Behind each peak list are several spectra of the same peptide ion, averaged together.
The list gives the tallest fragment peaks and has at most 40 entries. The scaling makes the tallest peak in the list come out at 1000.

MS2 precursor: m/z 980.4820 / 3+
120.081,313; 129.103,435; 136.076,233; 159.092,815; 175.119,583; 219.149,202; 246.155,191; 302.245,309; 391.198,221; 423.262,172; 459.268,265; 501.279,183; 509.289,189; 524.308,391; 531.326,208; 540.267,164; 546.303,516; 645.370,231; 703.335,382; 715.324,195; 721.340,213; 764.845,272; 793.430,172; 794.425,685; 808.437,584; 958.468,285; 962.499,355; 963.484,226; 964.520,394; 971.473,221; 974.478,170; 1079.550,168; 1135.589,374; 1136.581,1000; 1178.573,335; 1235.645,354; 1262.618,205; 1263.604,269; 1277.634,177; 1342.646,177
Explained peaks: y1 at 175.119, y4 at 459.268, y5 at 546.303, y6 at 645.370, y7 at 808.437, y9 at 964.520, y10 at 1079.550, y11 at 1136.581, y12 at 1235.645, precursor-H2O³⁺ at 974.478, imm(Y) at 136.076, imm(W) at 159.092
Likeliest peptide: QTTIM[Oxidation]AQANSTLGAGGWVGN[Deamidated]GVYVSGVQR (0.90)
Mods: oxidation on M5 and deamidation on N20
Formula: C125H199N37O43S
Explained intensity: 41%
Protein match: Flagellar hook-associated protein 1 (flgK, P33235)
Order not fixed by the main ion series: Q1-W17, G21-V22, G26-Q28

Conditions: This sample is of Escherichia coli origin. Fragment ions were generated by HCD.